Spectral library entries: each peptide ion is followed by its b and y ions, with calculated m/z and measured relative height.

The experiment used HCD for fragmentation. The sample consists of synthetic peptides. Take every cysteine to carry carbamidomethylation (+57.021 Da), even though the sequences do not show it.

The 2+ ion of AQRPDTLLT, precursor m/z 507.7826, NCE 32
(120.066, 22) [y1]
(233.150, 11) [y2]
(335.169, 4) [b6^2]
(356.204, 9) [b3]
(391.711, 7) [b7^2]
(568.284, 16) [b5]
(669.331, 39) [b6]
(782.416, 100) [b7]
(895.500, 24) [b8]

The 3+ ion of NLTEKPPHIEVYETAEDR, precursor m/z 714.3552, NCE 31
(175.119, 18) [y1]
(228.134, 26) [b2]
(290.146, 13) [y2]
(329.182, 6) [b3]
(419.188, 2) [y3]
(458.225, 2) [b4]
(459.246, 9) [b8^2]
(490.226, 5) [y4]
(515.788, 2) [b9^2]
(580.309, 9) [b10^2]
(591.273, 17) [y5]
(629.843, 2) [b11^2]
(681.320, 17) [y11^2]
(683.372, 1) [b6]
(711.375, 1) [b12^2]
(720.316, 15) [y6]
(729.847, 12) [y12^2]
(775.896, 1) [b13^2]
(778.373, 100) [y13^2]
(780.425, 1) [b7]
(842.420, 13) [y14^2]
(883.379, 35) [y7]
(906.942, 5) [y15^2]
(917.484, 6) [b8]
(957.466, 28) [y16^2]
(982.448, 25) [y8]
(1111.490, 38) [y9]
(1224.574, 17) [y10]
(1361.633, 5) [y11]
(1458.686, 10) [y12]
(1555.739, 7) [y13]

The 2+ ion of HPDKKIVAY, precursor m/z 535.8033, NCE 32
(182.081, 67) [y1]
(235.119, 52) [b2]
(253.118, 64) [y2]
(303.672, 7) [b5^2]
(350.146, 7) [b3]
(352.187, 7) [y3]
(360.214, 16) [b6^2]
(409.748, 58) [b7^2]
(445.266, 100) [b8^2]
(467.274, 80) [y8^2]
(478.241, 4) [b4]
(593.366, 6) [y5]
(606.336, 11) [b5]
(719.420, 18) [b6]
(721.461, 18) [y6]
(818.488, 31) [b7]
(836.488, 21) [y7]
(933.540, 78) [y8]

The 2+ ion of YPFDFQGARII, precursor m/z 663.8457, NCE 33
(132.102, 2) [y1]
(245.186, 3) [y2]
(261.123, 25) [b2]
(401.287, 5) [y3]
(402.740, 2) [y7^2]
(408.192, 4) [b3]
(472.324, 5) [y4]
(523.219, 10) [b4]
(529.346, 47) [y5]
(533.788, 2) [y9^2]
(541.756, 6) [b9^2]
(582.314, 59) [y10^2]
(598.298, 3) [b10^2]
(657.404, 37) [y6]
(670.287, 2) [b5]
(798.346, 1) [b6]
(804.473, 65) [y7]
(919.500, 88) [y8]
(1066.568, 100) [y9]
(1082.505, 2) [b9]
(1163.621, 25) [y10]

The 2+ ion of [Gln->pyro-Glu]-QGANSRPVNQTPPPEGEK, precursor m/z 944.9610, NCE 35
(147.113, 13) [y1]
(276.155, 4) [y2]
(333.177, 26) [y3]
(354.141, 4) [b4]
(441.173, 6) [b5]
(454.223, 2) [b9^2]
(462.219, 3) [y4]
(518.252, 8) [b10^2]
(559.272, 29) [y5]
(568.776, 11) [b11^2]
(597.274, 25) [b6]
(617.302, 1) [b12^2]
(656.325, 72) [y6]
(753.378, 100) [y7]
(768.394, 1) [y14^2]
(793.395, 14) [b8]
(854.425, 5) [y8]
(907.438, 13) [b9]
(1035.497, 14) [b10]
(1096.527, 2) [y10]
(1136.544, 75) [b11]
(1233.597, 4) [b12]
(1292.648, 3) [y12]
(1330.650, 1) [b13]
(1556.745, 7) [b15]
(1613.767, 2) [b16]
(1742.809, 3) [b17]

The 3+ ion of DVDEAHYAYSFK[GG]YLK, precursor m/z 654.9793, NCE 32
(147.113, 24) [y1]
(215.103, 33) [b2]
(260.197, 16) [y2]
(330.130, 6) [b3]
(406.737, 3) [y5^2]
(423.260, 24) [y3]
(450.253, 3) [y6^2]
(459.172, 1) [b4]
(530.209, 2) [b5]
(531.785, 2) [y7^2]
(648.835, 1) [y9^2]
(665.398, 28) [y4]
(667.268, 7) [b6]
(717.364, 37) [y10^2]
(752.883, 19) [y11^2]
(812.466, 18) [y5]
(817.404, 12) [y12^2]
(830.332, 11) [b7]
(874.918, 100) [y13^2]
(899.499, 38) [y6]
(901.369, 23) [b8]
(924.452, 3) [y14^2]
(1062.562, 27) [y7]
(1064.432, 6) [b9]
(1133.599, 38) [y8]
(1296.662, 36) [y9]
(1433.721, 3) [y10]

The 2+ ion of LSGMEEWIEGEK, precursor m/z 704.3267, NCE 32
(147.113, 69) [y1]
(201.123, 79) [b2]
(258.145, 47) [b3]
(333.177, 60) [y3]
(462.219, 78) [y4]
(575.304, 63) [y5]
(761.383, 87) [y6]
(890.425, 92) [y7]
(1019.468, 100) [y8]
(1150.509, 20) [y9]
(1207.530, 93) [y10]
(1294.562, 80) [y11]

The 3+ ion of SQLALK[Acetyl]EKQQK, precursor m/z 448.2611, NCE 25
(147.113, 2) [y1]
(216.098, 25) [b2]
(329.182, 3) [b3]
(415.740, 5) [y6^2]
(472.282, 13) [y7^2]
(507.801, 34) [y8^2]
(531.325, 2) [y4]
(564.343, 100) [y9^2]
(628.372, 2) [y10^2]
(660.367, 4) [y5]
(830.473, 3) [y6]
(943.557, 2) [y7]

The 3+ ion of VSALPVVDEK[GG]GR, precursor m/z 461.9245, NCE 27
(187.108, 9) [b2]
(232.140, 5) [y2]
(258.145, 5) [b3]
(359.678, 3) [y5^2]
(371.229, 6) [b4]
(409.212, 5) [y6^2]
(468.282, 8) [b5]
(474.278, 7) [y3]
(507.272, 100) [y8^2]
(563.814, 12) [y9^2]
(567.350, 9) [b6]
(599.333, 1) [y10^2]
(603.321, 10) [y4]
(642.849, 3) [y11^2]
(718.348, 39) [y5]
(817.416, 33) [y6]
(916.485, 7) [y7]
(1013.537, 28) [y8]

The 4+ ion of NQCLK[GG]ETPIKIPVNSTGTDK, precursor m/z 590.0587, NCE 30
(147.113, 17) [y1]
(243.109, 32) [b2]
(261.132, 2) [y5^2]
(262.140, 6) [y2]
(304.648, 2) [y6^2]
(363.187, 3) [y3]
(379.684, 4) [b5^2]
(403.139, 26) [b3]
(411.204, 2) [y8^2]
(420.209, 26) [y4]
(444.206, 3) [b6^2]
(457.261, 30) [y13^3]
(459.730, 17) [y9^2]
(490.944, 4) [y14^3]
(494.729, 7) [b7^2]
(516.224, 17) [b4]
(521.257, 24) [y5]
(580.320, 17) [y11^2]
(608.289, 35) [y6]
(614.670, 2) [y16^3]
(636.862, 7) [y12^2]
(652.365, 3) [y17^3]
(685.388, 78) [y13^2]
(705.709, 19) [y18^3]
(720.387, 8) [b11^2]
(722.332, 47) [y7]
(735.912, 23) [y14^2]
(748.395, 4) [y19^3]
(758.361, 5) [b5]
(800.433, 16) [y15^2]
(818.448, 4) [b13^2]
(821.400, 8) [y8]
(887.404, 4) [b6]
(918.453, 100) [y9]
(921.502, 4) [y16^2]
(988.452, 4) [b7]
(1031.537, 17) [y10]
(1159.632, 10) [y11]

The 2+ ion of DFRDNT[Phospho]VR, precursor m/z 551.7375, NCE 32
(175.119, 82) [y1]
(263.103, 6) [b2]
(274.187, 100) [y2]
(419.204, 16) [b3]
(494.224, 83) [y7^2]
(534.231, 37) [b4]
(569.244, 4) [y4]
(648.274, 14) [b5]
(684.271, 2) [y5]

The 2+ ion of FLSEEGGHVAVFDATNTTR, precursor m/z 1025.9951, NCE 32
(175.119, 21) [y1]
(261.160, 12) [b2]
(592.305, 11) [y5]
(663.342, 47) [y6]
(666.339, 13) [y12^2]
(778.369, 25) [y7]
(787.882, 7) [y15^2]
(857.379, 39) [b8]
(895.919, 12) [y17^2]
(925.437, 52) [y8]
(956.447, 34) [b9]
(1024.506, 41) [y9]
(1027.484, 18) [b10]
(1095.543, 100) [y10]
(1126.553, 12) [b11]
(1194.611, 52) [y11]
(1331.670, 20) [y12]
(1388.648, 11) [b13]
(1445.713, 14) [y14]
(1574.756, 10) [y15]